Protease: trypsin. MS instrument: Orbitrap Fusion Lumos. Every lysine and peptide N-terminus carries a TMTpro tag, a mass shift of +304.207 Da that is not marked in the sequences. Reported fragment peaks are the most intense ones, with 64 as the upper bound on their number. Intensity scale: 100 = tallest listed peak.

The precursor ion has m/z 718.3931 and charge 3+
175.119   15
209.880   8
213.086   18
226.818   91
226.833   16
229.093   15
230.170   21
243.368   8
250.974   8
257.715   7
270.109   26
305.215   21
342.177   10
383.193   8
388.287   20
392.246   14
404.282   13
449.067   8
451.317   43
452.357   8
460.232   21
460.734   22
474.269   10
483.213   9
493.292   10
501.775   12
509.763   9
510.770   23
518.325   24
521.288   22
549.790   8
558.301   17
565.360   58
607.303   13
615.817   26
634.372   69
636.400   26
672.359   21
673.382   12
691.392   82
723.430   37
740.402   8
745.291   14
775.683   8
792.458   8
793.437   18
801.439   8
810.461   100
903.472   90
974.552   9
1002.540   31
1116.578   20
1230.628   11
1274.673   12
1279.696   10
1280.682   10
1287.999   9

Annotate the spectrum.
451.317: y1, 565.360: y2, 636.400: y3, 723.430: y4, 810.461: y5, 392.246: b1, 521.288: b2, 634.372: b3, 691.392: b4, 903.472: b6, 1002.540: b7, 1116.578: b8, 1230.628: b9, 792.458: y5-H2O, 793.437: y5-NH3, 673.382: b4-H2O, 493.292: a2, 213.086: PD internal, 229.093: NN internal, 270.109: GPD internal, 342.177: NNI internal, 383.193: LGPD internal, 305.215: cleaved tag

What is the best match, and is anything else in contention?
SELGPDVNNISSANK (high)

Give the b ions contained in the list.
b1, b2, b3, b4, b6, b7, b8 and b9.